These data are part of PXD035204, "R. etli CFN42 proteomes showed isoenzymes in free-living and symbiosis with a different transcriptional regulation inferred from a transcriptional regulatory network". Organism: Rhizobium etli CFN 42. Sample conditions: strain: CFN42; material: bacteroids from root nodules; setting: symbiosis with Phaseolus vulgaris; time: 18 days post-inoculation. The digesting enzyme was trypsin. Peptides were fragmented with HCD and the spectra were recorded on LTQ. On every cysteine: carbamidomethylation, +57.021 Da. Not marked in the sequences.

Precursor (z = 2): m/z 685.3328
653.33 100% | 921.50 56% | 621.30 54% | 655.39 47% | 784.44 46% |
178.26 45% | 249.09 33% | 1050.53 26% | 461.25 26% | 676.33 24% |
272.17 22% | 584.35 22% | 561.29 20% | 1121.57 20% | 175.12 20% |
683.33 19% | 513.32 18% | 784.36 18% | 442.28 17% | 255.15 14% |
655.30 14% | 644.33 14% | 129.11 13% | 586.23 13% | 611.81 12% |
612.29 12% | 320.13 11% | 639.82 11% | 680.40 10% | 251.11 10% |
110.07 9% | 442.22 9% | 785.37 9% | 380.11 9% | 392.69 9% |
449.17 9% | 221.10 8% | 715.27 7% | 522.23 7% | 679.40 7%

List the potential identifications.
M[Oxidation]TAEHEAAAGLPR (99%)

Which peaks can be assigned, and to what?
110.07 (Imm-H), 175.12 (y1), 221.10 (a2), 249.09 (b2), 255.15 (y2-NH3), 272.17 (y2), 320.13 (b3), 442.28 (y4), 449.17 (b4), 461.25 (y9++), 513.32 (y5), 522.23 (b5-CH4SO), 561.29 (y11++), 584.35 (y6), 586.23 (b5), 611.81 (y12++), 653.33 (precursor-CH4SO++), 655.39 (y7), 676.33 (precursor-H2O++), 715.27 (b6), 784.44 (y8), 921.50 (y9), 1050.53 (y10), 1121.57 (y11)

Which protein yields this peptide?
Hypothetical conserved membrane protein (RHE_CH01320, Q2KAL1), residues 232 to 244.